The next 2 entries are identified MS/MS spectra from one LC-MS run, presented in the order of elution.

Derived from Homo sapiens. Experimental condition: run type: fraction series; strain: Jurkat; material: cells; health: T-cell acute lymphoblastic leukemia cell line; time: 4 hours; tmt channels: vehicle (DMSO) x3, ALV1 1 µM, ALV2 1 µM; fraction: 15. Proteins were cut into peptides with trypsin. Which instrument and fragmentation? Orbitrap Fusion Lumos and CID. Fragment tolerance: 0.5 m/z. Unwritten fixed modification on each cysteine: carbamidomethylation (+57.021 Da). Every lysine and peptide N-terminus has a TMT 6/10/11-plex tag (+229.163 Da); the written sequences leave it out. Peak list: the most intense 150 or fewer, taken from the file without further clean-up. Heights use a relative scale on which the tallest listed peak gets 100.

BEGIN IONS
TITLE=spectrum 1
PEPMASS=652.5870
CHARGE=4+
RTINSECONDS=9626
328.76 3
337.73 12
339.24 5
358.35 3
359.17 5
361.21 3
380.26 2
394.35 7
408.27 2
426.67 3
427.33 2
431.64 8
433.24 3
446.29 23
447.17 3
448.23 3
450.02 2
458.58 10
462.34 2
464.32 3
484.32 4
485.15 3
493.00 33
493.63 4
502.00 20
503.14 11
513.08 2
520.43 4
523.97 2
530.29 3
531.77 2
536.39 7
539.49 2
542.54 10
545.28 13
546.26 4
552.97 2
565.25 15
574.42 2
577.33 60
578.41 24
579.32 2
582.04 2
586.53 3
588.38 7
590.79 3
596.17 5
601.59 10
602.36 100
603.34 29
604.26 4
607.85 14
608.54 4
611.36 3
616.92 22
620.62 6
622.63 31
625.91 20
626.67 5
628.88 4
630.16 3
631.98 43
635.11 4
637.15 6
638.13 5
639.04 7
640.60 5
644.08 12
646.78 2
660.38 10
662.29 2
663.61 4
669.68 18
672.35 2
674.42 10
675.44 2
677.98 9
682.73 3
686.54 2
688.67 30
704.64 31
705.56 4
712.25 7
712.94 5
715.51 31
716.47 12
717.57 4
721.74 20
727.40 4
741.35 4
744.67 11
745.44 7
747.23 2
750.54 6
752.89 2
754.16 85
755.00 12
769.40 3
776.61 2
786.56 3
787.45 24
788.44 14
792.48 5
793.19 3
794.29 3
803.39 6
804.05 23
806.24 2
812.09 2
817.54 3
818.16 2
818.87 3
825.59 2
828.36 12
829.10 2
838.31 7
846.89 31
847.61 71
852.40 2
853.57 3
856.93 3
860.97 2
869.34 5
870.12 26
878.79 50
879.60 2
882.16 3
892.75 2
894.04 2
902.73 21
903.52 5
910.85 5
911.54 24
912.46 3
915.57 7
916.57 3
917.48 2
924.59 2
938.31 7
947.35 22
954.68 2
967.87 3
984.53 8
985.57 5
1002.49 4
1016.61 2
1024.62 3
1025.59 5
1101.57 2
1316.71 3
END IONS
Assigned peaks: 337.73 b4 2+, 359.17 y3, 361.21 b1, 431.64 y12 3+, 446.29 y4, 447.17 y4 13C, 448.23 b2, 502.00 b7 2+, 545.28 y5, 546.26 y5 13C, 565.25 y16 3+, 577.33 b3, 602.36 y6, 603.34 y6 13C, 607.85 y17 3+, 631.98 b15 3+, 669.68 b16 3+, 674.42 b4, 675.44 b4 13C, 677.98 y19 3+, 688.67 b17 3+, 704.64 y13 2+, 715.51 y7, 716.47 y7 13C, 721.74 b18 3+, 754.16 y14 2+, 787.45 b5, 788.44 b5 13C, 828.36 b13 2+, 846.89 y16 2+, 878.79 b14 2+, 915.57 b6, 916.57 b6 13C, 947.35 b15 2+, 984.53 b7-H2O, 1002.49 b7, 1024.62 y10, 1101.57 b8
Rank 1: MSEPLQSVVDHMATHLGVSPSR, 99%

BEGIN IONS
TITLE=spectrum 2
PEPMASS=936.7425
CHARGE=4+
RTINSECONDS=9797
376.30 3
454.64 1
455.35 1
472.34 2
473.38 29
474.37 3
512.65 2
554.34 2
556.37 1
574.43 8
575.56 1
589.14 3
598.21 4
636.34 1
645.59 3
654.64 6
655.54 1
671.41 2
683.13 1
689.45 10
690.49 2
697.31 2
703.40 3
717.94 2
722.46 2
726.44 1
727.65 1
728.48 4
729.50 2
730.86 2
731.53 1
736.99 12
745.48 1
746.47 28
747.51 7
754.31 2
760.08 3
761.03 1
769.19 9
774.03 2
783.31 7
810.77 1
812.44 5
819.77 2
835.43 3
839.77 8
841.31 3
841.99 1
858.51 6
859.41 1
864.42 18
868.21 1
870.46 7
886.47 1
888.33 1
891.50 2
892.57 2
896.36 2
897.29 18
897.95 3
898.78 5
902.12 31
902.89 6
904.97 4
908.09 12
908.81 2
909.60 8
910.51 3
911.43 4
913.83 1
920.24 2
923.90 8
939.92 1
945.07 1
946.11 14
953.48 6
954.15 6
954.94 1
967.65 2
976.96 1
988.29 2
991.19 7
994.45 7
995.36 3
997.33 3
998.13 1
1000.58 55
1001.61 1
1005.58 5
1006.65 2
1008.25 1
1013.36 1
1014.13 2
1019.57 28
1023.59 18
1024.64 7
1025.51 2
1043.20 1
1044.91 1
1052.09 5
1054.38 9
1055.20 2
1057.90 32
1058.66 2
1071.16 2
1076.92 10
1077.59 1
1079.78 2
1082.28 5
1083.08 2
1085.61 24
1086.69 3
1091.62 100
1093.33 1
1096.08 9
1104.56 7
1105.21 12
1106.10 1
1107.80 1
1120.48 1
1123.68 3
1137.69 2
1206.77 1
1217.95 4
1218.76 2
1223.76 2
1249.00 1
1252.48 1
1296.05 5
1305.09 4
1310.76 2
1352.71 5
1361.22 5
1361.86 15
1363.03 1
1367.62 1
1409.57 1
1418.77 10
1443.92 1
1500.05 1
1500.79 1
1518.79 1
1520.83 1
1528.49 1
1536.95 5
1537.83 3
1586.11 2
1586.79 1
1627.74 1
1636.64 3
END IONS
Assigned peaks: 376.30 y1, 473.38 y2, 474.37 y2 13C, 554.34 b8 2+, 574.43 y3, 575.56 y3 13C, 671.41 y4-H2O, 689.45 y4, 690.49 y4 13C, 728.48 y5-H2O, 729.50 y5-H2O 13C, 736.99 b19 3+, 746.47 y5, 747.51 y5 13C, 769.19 y12 2+ or b20 3+, 897.29 b15 2+, 902.12 b24-H2O 3+, 908.09 b24 3+, 909.60 y6, 910.51 y6 13C, 946.11 b25 3+, 953.48 b16 2+, 997.33 b17 2+, 1000.58 b26 3+, 1005.58 y7-H2O, 1019.57 b27 3+, 1023.59 y7, 1024.64 y7 13C, 1054.38 b18 2+, 1057.90 b28 3+, 1091.62 b29 3+, 1096.08 b19-NH3 2+ or b19-H2O 2+, 1104.56 b19 2+, 1223.76 y9, 1361.22 b24 2+
Rank 1: RPSAEHSLSIGSLLDISNTPESSINYGDTPK, 99%